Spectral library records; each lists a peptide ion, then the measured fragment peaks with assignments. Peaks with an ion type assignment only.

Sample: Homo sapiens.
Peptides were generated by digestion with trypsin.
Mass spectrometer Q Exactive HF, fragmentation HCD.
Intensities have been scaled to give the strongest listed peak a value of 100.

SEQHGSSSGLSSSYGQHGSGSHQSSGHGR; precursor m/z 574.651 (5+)
199.071 6 b_2-H2O
217.081 11 b_2
232.140 6 y_2
252.108 9 internal GHG
282.117 6 internal HGS
356.162 6 y_7-NH3++
426.220 23 y_4
433.202 12 y_8++
577.255 26 y_12++
582.273 8 y_6-H2O
600.281 86 y_6
604.932 45 y_18+++
626.249 23 b_6
633.939 42 y_19+++
637.274 12 y_13-NH3++
645.785 53 y_13++
646.284 59 y_13++ 13C
695.278 21 b_7-H2O
701.305 10 y_14-NH3++
710.326 11 y_7-H2O
711.319 9 y_7-NH3
713.289 12 b_7
728.344 58 y_7
738.327 40 y_15++
819.854 22 y_16++
839.327 58 b_9-H2O
840.320 26 b_9-NH3
857.336 100 b_9
906.886 9 y_18++
942.422 12 a_10
970.421 11 b_10
1290.579 9 y_13
ID confidence: 99%